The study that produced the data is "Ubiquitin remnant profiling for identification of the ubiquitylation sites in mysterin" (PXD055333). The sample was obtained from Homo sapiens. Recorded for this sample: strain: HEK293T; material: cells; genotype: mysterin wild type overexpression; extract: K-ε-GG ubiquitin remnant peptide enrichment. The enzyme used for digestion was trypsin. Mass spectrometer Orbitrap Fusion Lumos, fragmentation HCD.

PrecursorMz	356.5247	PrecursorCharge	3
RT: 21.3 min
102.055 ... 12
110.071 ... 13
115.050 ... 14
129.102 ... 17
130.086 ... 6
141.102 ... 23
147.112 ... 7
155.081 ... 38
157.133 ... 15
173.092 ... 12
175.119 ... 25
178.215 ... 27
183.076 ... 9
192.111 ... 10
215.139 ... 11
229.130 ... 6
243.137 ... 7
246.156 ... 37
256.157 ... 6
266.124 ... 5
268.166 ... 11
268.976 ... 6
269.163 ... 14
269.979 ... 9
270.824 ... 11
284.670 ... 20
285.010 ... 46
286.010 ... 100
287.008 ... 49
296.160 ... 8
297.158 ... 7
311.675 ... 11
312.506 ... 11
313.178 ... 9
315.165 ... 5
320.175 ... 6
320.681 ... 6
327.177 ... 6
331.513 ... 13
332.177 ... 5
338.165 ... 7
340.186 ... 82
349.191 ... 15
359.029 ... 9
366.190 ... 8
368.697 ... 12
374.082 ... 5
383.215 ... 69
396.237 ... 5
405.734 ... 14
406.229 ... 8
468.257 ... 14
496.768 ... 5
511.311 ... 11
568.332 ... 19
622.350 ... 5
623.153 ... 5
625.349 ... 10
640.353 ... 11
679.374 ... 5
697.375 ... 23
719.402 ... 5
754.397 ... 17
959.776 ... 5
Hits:
  EAIEK(gg)HAR, very high
Modified residues: a diglycine remnant of ubiquitin on K5
Chemical formula: C44H74N16O15
Calculated mass: 1066.5520 Da
Bonds covered: 5 of 7
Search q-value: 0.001
Source protein: E3 ubiquitin-protein ligase RNF213 (RNF213, Q63HN8)
Position in protein: 4053-4060
Protein's organism: Homo sapiens
Neutral mass: 1066.552 Da
Residues the ladder does not order: E1-I3
Peak assignments: 175.119: y1, 246.156: y2, 383.215: y3, 192.111: y3^2, 625.349: y4, 313.178: y4^2, 754.397: y5, 229.130: y2-NH3, 366.190: y3-NH3, 368.697: y5-H2O^2, 183.076: b2-H2O, 296.160: b3-H2O, 102.055: a1, 173.092: a2, 110.071: immonium H